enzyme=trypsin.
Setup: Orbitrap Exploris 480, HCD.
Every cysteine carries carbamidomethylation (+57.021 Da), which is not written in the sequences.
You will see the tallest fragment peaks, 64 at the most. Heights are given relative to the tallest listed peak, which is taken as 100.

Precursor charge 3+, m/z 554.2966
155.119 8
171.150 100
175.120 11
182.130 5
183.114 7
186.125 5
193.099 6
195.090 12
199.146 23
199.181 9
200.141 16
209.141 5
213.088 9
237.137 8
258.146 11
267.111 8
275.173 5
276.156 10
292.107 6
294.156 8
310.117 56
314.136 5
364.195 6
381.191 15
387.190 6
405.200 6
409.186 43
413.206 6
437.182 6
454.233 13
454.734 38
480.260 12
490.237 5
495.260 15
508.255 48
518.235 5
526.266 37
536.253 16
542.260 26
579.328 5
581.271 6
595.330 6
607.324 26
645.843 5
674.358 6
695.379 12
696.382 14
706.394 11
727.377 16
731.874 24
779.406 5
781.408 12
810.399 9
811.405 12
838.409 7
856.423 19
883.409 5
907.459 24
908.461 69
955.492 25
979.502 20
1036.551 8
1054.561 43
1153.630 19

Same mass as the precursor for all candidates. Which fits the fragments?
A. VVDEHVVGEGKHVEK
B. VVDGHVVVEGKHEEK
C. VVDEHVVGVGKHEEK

Choice B, VVDGHVVVEGKHEEK. The number of matched b and y ions is 5 for A, 17 for B and 9 for C.

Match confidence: high, 99%
Peak assignments: 276.156 -> y2 | 405.200 -> y3 | 542.260 -> y4 | 727.377 -> y6 | 364.195 -> y6++ | 856.423 -> y7 | 955.492 -> y8 | 1054.561 -> y9 | 1153.630 -> y10 | 645.843 -> y11++ | 674.358 -> y12++ | 731.874 -> y13++ | 781.408 -> y14++ | 199.146 -> b2 | 508.255 -> b5 | 607.324 -> b6 | 706.394 -> b7 | 258.146 -> y2-H2O | 387.190 -> y3-H2O | 838.409 -> y7-H2O | 1036.551 -> y9-H2O | 171.150 -> a2 | 480.260 -> a5 | 579.328 -> a6 | 186.125 -> int GK | 195.090 -> int GH | 209.141 -> int HV-CO | 237.137 -> int HV | 267.111 -> int HE | 294.156 -> int GHV | 310.117 -> int DGH | 409.186 -> int VDGH